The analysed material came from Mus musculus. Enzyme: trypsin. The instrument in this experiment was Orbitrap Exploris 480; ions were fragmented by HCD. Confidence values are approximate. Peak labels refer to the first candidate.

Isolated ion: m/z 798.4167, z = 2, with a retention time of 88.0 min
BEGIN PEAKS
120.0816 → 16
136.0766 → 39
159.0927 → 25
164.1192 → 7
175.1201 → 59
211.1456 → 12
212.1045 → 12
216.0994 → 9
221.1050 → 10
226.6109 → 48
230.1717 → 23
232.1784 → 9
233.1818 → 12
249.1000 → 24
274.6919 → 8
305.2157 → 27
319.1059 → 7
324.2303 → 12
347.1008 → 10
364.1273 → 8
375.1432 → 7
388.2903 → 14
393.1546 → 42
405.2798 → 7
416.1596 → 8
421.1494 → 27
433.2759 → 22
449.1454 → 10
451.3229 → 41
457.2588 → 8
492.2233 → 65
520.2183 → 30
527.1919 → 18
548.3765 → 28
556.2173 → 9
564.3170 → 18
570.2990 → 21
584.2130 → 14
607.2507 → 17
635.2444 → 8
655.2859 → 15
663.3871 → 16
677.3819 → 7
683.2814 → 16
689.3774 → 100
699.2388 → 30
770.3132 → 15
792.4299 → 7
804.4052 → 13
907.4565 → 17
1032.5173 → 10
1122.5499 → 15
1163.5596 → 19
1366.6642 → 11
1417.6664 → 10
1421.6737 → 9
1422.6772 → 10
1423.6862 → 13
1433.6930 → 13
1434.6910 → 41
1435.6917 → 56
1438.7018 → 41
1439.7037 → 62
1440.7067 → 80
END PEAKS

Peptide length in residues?
Residues: 10.

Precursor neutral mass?
1594.819 Da, calculated as (m/z − 1.00728) × 2.

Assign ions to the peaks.
- y1 +R, 175.1201
- y5, 689.3774
- y6 +D, 804.4052
- y8 +VE, 1032.5173
- y9 +M, 1163.5596
- b1 +(+304.21)-Q, 433.2759
- b2 +M, 564.3170
- b3 +V, 663.3871
- b4 +E, 792.4299
- b5 +D, 907.4565
- b7 +SQ, 1122.5499
- y3-NH3, 457.2588
- a1, 405.2798
- imm(W), 159.0927
- intact tag, 305.2157

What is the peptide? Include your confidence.
- (+304.21)-QMVEDSQWLR: 99%

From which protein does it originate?
Protein-tyrosine kinase 2-beta (Ptk2b, Q9QVP9), residues 814 to 823.